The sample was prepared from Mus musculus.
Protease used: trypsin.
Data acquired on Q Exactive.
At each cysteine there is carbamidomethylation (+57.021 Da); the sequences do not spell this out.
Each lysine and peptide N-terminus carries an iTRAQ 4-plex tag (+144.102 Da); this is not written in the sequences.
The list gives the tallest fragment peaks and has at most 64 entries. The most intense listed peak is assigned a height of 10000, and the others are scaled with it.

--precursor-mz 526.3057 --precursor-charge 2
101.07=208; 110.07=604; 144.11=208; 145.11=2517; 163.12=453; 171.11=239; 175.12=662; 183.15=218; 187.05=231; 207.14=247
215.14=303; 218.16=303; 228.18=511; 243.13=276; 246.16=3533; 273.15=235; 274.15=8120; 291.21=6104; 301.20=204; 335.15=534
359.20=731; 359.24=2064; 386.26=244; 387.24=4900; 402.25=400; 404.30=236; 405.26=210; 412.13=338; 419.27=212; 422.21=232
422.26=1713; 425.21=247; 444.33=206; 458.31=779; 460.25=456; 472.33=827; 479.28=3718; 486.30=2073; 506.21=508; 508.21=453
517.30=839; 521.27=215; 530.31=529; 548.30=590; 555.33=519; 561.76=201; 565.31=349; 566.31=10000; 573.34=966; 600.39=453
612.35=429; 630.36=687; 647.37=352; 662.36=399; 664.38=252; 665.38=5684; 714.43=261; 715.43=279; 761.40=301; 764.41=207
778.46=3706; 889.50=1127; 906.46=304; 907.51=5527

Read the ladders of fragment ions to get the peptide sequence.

In neutral form, the 2+ precursor at m/z 526.3057 has a mass of 1050.597 Da.

y ladder as read from the C-terminus, with water plus a proton (19.018) as the base:
y1 291.21: +272.19 = K(+144.10)
y2 422.26: +131.05 = M
y3 479.28: +57.02 = G
y4 566.31: +87.03 = S
y5 665.38: +99.07 = V
y6 778.46: +113.08 = L/I
Step from the last y ion to MH+: 273.14 = E with the terminal +144.10

b series, read from the N-terminus, starting from a proton (1.007):
b1 274.15: +273.14 = E with the terminal +144.10
b2 387.24: +113.09 = L/I
b3 486.30: +99.06 = V
b4 573.34: +87.04 = S
b5 630.36: +57.02 = G
b6 761.40: +131.04 = M
Mass difference, last b ion to MH+ minus H2O: 272.19 = K(+144.10)

Record: peptide EIVSGMK, matched; mass 1050.599 Da, calculated. These steps cannot tell L from I.

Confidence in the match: 99%
Assigned peaks: 145.11 [cleaved tag] | 246.16 [a1] | 274.15 [b1] | 291.21 [y1] | 359.24 [a2] | 387.24 [b2] | 422.26 [y2] | 458.31 [a3] | 479.28 [y3] | 486.30 [b3] | 517.30 [prec-H2O++] | 548.30 [y4-H2O] | 555.33 [b4-H2O] | 566.31 [y4] | 573.34 [b4] | 612.35 [b5-H2O] | 630.36 [b5] | 647.37 [y5-H2O] | 665.38 [y5] | 761.40 [b6] | 778.46 [y6]